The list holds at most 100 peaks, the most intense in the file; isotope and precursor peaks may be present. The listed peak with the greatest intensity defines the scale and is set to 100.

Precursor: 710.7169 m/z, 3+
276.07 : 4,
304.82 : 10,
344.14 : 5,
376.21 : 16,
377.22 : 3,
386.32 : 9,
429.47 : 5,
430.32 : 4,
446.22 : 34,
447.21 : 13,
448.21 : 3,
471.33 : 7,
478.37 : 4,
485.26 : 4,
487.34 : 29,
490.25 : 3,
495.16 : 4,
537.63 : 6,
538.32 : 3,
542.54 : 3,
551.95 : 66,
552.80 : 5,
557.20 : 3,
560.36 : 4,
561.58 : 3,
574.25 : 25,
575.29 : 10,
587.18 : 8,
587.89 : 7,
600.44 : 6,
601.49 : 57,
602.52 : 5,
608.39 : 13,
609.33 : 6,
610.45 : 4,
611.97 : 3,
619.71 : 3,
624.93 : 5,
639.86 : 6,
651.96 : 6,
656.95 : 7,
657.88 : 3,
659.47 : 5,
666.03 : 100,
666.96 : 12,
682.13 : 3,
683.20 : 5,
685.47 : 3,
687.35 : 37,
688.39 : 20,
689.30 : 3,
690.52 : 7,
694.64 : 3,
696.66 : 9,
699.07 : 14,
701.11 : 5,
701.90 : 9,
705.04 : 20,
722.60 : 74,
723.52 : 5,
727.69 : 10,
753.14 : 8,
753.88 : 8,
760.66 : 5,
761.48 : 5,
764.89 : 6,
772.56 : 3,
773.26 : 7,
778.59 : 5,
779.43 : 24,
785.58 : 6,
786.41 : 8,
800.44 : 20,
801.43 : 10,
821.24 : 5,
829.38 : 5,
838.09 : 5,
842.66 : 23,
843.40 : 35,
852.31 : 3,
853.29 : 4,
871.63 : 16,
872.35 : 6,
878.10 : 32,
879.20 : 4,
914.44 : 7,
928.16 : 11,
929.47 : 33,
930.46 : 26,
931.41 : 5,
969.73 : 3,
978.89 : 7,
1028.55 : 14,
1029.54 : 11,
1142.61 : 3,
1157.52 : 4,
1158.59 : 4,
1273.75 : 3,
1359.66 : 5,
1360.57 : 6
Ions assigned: 666.03 = b10²⁺, 722.60 = b11²⁺, 551.95 = b8²⁺, 601.49 = b9²⁺, 687.35 = y6, 843.40 = b13²⁺, 446.22 = y4, 929.47 = y8, 878.10 = y15-H2O²⁺, 487.34 = b7²⁺, 574.25 = y5, 800.44 = y7, 688.39 = y6 isotope, 705.04 = precursor-H2O³⁺, 871.63 = b14²⁺, 1028.55 = y9, 447.21 = y4 isotope, 608.39 = b4, 928.16 = b15²⁺, 1029.54 = y9 isotope, 575.29 = y5 isotope, 801.43 = y7 isotope, 304.82 = b4²⁺, 386.32 = b5²⁺, 471.33 = b3, 609.33 = b4 isotope, 1360.57 = y12 isotope, 1359.66 = y12, 1157.52 = y10, 276.07 = y2, 557.20 = y5-NH3
Peptide: (+229.16)-GALHYSDEVEIIQGLTR - confident, 99%
Modifications: a TMT 6/10/11-plex tag on the N-terminus
Formula: C91[13C]4H153N24[15N]O30
Calculated mass: 2129.1320 Da
Error: -1.5 ppm
Explained intensity: 63%
Protein match: Collagen alpha-1(VI) chain (COL6A1, P12109)
Taxon: Homo sapiens
Specificity: one end was not made by the enzyme
Residues the ladder does not order: G1-L3, S6-D7, T16-R17

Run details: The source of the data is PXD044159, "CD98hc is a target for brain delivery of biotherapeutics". The sample analysed here came from Homo sapiens. Proteins were digested with trypsin. Mass spectrometer: Orbitrap Fusion. Fragmentation method: CID. The fragment scans are low resolution (about ±0.5 m/z).